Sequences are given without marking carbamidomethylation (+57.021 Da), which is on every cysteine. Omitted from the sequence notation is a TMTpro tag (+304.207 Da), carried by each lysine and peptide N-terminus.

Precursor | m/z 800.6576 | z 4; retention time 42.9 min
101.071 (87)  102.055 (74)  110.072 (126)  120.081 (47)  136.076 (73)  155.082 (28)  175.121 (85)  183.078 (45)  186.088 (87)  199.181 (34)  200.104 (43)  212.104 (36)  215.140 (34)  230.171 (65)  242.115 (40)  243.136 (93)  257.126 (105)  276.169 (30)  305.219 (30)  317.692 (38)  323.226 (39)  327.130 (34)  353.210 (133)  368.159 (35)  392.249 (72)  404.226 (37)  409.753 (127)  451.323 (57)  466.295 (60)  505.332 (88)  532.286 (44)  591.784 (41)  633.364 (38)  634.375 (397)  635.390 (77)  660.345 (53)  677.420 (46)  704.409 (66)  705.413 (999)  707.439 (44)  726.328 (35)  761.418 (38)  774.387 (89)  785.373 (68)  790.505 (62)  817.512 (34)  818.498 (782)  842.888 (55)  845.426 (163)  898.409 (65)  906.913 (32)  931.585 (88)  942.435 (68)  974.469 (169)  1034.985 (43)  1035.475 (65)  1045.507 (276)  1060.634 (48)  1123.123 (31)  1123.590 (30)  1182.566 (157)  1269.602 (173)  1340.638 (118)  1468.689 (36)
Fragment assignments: b(4) 705.413, b(5) 818.498, b(3) 634.375, y(9) 1045.507, y(11) 1269.602, y(8) 974.469, y(7) 845.426, y(10) 1182.566, imm. H 110.072, y(12) 1340.638, internal QQ 257.126, internal IE 243.136, y(6) 774.387, b(2) 505.332, b(6) 931.585, internal GQ 186.088, imm. Q 101.071, y(1) 175.121, imm. E 102.055, b(1) 392.249, y(14) 2+ 785.373, y(17) 2+ 942.435, y(16)-NH3 2+ 898.409, a(5) 790.505, y(15) 2+ 842.888, y(5) 660.345, b(7) 1060.634, a(4) 677.420, y(4) 532.286, internal QA 200.104, y(19) 2+ 1034.985, y(10) 2+ 591.784, y(3) 404.226, y(13) 1468.689, internal IE-CO 215.140, y(16) 2+ 906.913, y(2) 276.169
Rank 1: SIEALLEAGQAQDTQASHAEANQQQTR, very strong, 99%
Mods: only the fixed ones
Calculated monoisotopic mass: 3198.5826 Da
Explained intensity: 79%
Residues the ladder does not order: G9-Q10

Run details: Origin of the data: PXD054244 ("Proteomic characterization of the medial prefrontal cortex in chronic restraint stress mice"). Species of origin: Mus musculus. Sample details: material: medial prefrontal cortex. Cleavage enzyme: trypsin. Measurements were performed with Orbitrap Fusion Lumos as the instrument.